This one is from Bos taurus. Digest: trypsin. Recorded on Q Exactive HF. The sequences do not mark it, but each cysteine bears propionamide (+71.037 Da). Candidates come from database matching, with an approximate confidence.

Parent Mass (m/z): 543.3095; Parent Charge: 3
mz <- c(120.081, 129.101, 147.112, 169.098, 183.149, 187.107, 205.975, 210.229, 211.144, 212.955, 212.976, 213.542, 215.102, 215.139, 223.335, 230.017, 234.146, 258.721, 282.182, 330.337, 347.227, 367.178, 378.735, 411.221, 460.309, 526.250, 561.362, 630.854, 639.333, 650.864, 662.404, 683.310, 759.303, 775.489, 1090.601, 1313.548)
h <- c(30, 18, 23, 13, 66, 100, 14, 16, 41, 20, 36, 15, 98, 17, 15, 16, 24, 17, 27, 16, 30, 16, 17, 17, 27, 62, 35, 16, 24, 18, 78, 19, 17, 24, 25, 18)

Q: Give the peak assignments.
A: 147.112 y1, 234.146 y2, 347.227 y3, 460.309 y4, 561.362 y5, 662.404 y6, 775.489 y7, 1090.601 y10, 650.864 y12^2, 215.102 b2, 129.101 y1-H2O, 187.107 a2, 183.149 int. LP-CO, 211.144 int. LP, 215.139 int. IT, 282.182 int. PLA, 411.221 int. PLAE, 526.250 int. PLAED, 639.333 int. PLAEDI

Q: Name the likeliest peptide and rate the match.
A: DVLPLAEDITTILSK
Probability: 99%

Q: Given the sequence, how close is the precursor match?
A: That is an error of -0.8 ppm, since the calculated m/z is 543.3099.

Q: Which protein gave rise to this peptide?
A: Vitamin D-binding protein (GC, Q3MHN5), residues 250 to 264 (shared; other genes: 1).

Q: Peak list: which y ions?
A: y1, y2, y3, y4, y5, y6, y7, y10 and y12.

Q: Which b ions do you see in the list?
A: b2.